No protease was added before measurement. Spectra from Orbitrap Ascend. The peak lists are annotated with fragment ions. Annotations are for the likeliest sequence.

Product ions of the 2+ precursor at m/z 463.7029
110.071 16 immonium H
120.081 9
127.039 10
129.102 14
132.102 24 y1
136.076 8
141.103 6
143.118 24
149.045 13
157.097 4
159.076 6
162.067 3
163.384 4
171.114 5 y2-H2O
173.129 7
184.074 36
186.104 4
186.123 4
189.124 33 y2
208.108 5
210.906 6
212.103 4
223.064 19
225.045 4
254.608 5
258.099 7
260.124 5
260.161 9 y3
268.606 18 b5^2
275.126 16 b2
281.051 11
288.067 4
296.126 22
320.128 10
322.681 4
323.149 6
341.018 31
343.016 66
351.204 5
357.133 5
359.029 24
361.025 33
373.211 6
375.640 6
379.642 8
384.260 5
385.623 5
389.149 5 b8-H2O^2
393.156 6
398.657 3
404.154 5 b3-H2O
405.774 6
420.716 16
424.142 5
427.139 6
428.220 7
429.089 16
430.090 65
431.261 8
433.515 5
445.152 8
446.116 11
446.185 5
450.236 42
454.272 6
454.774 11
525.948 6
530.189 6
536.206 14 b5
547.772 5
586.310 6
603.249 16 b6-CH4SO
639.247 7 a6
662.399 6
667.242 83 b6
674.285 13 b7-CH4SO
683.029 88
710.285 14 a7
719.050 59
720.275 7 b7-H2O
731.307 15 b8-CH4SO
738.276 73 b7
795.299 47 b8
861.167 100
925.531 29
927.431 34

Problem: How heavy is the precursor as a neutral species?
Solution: 925.391 Da, the result of (m/z minus 1.00728) times 2.

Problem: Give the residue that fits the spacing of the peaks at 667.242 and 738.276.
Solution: A gap of 71.034 fits alanine (A), residue mass 71.037.

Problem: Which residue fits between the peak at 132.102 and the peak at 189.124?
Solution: A residue mass of 57.021, that of glycine (G), matches the observed gap of 57.022.

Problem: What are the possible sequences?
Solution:
- HHM(+15.99)GGMAGL: 0.99

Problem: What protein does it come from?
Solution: Signal recognition particle subunit SRP54 (SRP54, P61011), residues 472 to 480.

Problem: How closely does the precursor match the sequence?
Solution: theoretical_mz=463.7022; error=+1.5 ppm.

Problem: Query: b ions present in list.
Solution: b2, b5, b6, b7 and b8.

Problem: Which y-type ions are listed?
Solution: y1, y2 and y3.